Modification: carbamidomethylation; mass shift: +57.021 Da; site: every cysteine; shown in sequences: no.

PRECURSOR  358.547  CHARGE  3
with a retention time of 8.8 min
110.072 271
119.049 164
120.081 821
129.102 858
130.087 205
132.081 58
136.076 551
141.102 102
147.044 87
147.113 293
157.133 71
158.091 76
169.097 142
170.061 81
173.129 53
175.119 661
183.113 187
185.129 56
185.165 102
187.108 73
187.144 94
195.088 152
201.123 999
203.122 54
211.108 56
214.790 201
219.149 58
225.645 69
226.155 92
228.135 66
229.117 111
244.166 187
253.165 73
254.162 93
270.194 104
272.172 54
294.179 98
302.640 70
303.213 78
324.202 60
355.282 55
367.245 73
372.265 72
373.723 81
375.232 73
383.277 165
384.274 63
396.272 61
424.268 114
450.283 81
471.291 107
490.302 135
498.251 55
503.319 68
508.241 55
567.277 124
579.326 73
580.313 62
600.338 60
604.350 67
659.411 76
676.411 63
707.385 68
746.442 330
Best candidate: VDISGVKVEK
Confidence: fairly high, 90%
PTMs: none; Chemical formula: C47H84N12O16; Matched intensity: 20%; Bonds covered: 4 of 9; From protein: 60S ribosomal protein L6 (LOC100823288, I1IB33); Protein's organism: Brachypodium distachyon; Precursor neutral mass: 1072.619 Da; Order not fixed by the main ion series: V1-I3, G5-V6, K7-E9
Fragment annotation:
110.072 271 (unknown)
119.049 164 (unknown)
120.081 821 (unknown)
129.102 858 (y1-18)
130.087 205 (y1-17)
132.081 58 (unknown)
136.076 551 (unknown)
141.102 102 (unknown)
147.044 87 (unknown)
147.113 293 (y1)
157.133 71 (unknown)
158.091 76 (unknown)
169.097 142 (unknown)
170.061 81 (unknown)
173.129 53 (unknown)
175.119 661 (unknown)
183.113 187 (unknown)
185.129 56 (unknown)
185.165 102 (unknown)
187.108 73 (a2)
187.144 94 (unknown)
195.088 152 (unknown)
201.123 999 (unknown)
203.122 54 (unknown)
211.108 56 (unknown)
214.790 201 (unknown)
219.149 58 (unknown)
225.645 69 (unknown)
226.155 92 (unknown)
228.135 66 (unknown)
229.117 111 (unknown)
244.166 187 (unknown)
253.165 73 (unknown)
254.162 93 (unknown)
270.194 104 (unknown)
272.172 54 (unknown)
294.179 98 (unknown)
302.640 70 (unknown)
303.213 78 (unknown)
324.202 60 (unknown)
355.282 55 (unknown)
367.245 73 (unknown)
372.265 72 (unknown)
373.723 81 (y7^2)
375.232 73 (unknown)
383.277 165 (unknown)
384.274 63 (unknown)
396.272 61 (unknown)
424.268 114 (unknown)
450.283 81 (unknown)
471.291 107 (unknown)
490.302 135 (unknown)
498.251 55 (unknown)
503.319 68 (y4)
508.241 55 (unknown)
567.277 124 (unknown)
579.326 73 (unknown)
580.313 62 (unknown)
600.338 60 (unknown)
604.350 67 (unknown)
659.411 76 (y6)
676.411 63 (unknown)
707.385 68 (unknown)
746.442 330 (y7)

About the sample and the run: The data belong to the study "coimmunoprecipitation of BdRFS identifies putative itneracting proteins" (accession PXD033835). Taxon: Brachypodium distachyon. Recorded for this sample: material: leaf; health: healthy; extract: co-immunoprecipitation eluate, in-gel trypsin digest. The peptides result from digestion with trypsin. MS/MS on Q Exactive HF, fragmentation by HCD.